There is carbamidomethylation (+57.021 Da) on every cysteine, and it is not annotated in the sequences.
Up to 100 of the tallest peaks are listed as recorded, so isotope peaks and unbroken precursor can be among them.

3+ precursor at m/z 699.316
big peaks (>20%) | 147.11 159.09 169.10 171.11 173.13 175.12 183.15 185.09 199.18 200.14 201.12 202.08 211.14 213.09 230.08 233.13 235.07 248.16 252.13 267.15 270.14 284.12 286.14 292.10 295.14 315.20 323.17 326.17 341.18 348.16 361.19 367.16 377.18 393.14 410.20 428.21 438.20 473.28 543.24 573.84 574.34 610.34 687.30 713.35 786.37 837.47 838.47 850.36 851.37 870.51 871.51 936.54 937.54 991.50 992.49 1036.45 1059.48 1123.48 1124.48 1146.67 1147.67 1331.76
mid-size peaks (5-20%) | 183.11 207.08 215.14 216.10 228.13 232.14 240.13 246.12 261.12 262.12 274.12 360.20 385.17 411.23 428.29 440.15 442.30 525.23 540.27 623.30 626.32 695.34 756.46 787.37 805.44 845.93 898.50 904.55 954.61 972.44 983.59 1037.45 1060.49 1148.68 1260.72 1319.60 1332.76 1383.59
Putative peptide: AVDPATASPYSWYM[Oxidation]EYTK 99%
Formula: C96H134N20O31S | Monoisotopic mass: 2094.9245 Da | Bonds covered: 12 of 17 | Protein: Oligopeptide transport system permease protein B (oppA, B6EH49) | Position in protein: 138-155 | Species: Aliivibrio salmonicida | Neutral mass: 2094.926 Da
Annotated peaks:
ion	m/z
y1	147.11
y2	248.16
y3	411.23
y4	540.27
y5	687.30
y6	850.36
y7	1036.45
y8	1123.48
y10	1383.59
b2	171.11
b3	286.14
b7	626.32
b8	713.35
y5-CH4SO	623.30
y6-CH4SO	786.37
y7-CH4SO	972.44
y8-CH4SO	1059.48
y10-CH4SO	1319.60
b8-H2O	695.34
imm. W	159.09
y6-CH4SO isotope	787.37
y6 isotope	851.37
y7 isotope	1037.45
y8-CH4SO isotope	1060.49
y8 isotope	1124.48
Further peaks fit a co-eluting peptide: NDYTSLLYIPAK, 2+, precursor 699.37. Ions: b2 230.08, y3 315.20, b3 393.14, y4 428.29, y8 904.55

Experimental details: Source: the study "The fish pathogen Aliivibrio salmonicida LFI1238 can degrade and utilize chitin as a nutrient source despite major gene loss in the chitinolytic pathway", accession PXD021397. Taxon: Aliivibrio salmonicida LFI1238. Sample details: strain: LFI1238; medium: minimal medium with 1% beta-chitin as sole carbon source; time: mid-exponential phase. Digestion was done with trypsin. Spectra were recorded on Q Exactive using HCD fragmentation.